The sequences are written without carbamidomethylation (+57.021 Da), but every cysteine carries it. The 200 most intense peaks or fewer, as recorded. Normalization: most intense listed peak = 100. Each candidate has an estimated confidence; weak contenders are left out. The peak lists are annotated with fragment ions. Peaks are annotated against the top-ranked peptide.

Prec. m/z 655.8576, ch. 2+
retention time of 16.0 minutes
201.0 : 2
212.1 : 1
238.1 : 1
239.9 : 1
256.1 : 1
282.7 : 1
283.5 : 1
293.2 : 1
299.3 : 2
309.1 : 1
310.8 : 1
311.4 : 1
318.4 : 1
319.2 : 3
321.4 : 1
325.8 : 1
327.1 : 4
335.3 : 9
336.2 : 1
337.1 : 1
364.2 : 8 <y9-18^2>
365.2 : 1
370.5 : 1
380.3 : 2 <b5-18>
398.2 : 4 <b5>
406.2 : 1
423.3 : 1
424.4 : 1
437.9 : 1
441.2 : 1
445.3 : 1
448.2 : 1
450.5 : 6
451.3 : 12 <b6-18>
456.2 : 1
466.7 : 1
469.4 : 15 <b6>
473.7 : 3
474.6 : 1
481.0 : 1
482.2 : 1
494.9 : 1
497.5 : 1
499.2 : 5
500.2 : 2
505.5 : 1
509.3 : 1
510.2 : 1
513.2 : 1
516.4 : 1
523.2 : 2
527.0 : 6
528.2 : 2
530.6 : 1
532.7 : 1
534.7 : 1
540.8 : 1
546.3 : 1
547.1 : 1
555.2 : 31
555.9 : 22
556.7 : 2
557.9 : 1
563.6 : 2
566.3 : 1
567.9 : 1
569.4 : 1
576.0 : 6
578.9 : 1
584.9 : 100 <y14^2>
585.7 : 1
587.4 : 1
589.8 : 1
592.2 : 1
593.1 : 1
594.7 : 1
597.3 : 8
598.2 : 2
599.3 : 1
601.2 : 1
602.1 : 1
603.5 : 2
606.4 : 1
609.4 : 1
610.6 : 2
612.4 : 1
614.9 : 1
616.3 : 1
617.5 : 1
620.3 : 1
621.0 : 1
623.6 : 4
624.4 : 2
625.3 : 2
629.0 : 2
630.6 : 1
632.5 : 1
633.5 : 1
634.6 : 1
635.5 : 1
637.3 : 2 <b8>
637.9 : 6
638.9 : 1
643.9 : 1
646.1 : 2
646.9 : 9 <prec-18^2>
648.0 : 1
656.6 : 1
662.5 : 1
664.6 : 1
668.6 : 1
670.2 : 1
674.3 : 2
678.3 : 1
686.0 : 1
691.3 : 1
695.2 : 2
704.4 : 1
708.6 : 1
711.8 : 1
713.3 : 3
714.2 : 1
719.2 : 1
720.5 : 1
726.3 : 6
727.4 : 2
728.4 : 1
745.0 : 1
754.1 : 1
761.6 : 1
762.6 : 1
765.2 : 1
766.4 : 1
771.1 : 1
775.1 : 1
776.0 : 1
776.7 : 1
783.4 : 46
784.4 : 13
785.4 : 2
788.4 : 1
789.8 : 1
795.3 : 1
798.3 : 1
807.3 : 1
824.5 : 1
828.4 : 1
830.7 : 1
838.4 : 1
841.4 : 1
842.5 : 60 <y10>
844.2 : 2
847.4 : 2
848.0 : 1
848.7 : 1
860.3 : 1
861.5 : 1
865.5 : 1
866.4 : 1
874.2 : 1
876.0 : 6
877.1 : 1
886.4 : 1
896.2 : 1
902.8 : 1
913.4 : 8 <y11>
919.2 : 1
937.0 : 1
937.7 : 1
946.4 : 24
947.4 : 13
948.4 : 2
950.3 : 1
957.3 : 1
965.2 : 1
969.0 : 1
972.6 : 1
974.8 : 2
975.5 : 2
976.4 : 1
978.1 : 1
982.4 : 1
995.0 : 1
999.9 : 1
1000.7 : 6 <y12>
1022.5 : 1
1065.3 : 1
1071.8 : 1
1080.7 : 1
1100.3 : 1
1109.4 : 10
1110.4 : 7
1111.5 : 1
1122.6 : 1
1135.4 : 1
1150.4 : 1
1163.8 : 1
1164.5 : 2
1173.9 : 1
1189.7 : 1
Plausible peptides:
#1 AAPASAPAASAAGAVK - 0.99
Bond coverage: 5 of 15; Protein's organism: Acetobacterium wieringae; Observed mass: 1309.701 Da

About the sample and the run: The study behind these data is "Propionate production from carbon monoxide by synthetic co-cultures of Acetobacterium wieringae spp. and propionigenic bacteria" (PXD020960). Species in the dataset: Acetobacterium wieringae and Anaerotignum neopropionicum DSM 3847. The sample: strain: Acetobacterium wieringae strain JM + Anaerotignum neopropionicum DSM 3847; material: cell pellet; treatment: carbon monoxide with 20 mM acetate; medium: basal medium with 1 mM formate, 0.1 g/L yeast extract, 20 mM acetate, CO/N2/CO2 (50:30:20) headspace; time: day 15; extract: SDS lysate, in-gel trypsin digest; fraction: gel slice 3. Cleaved with trypsin. Setup: LTQ Orbitrap, CID. Expect fragment mass errors of up to 0.5 m/z.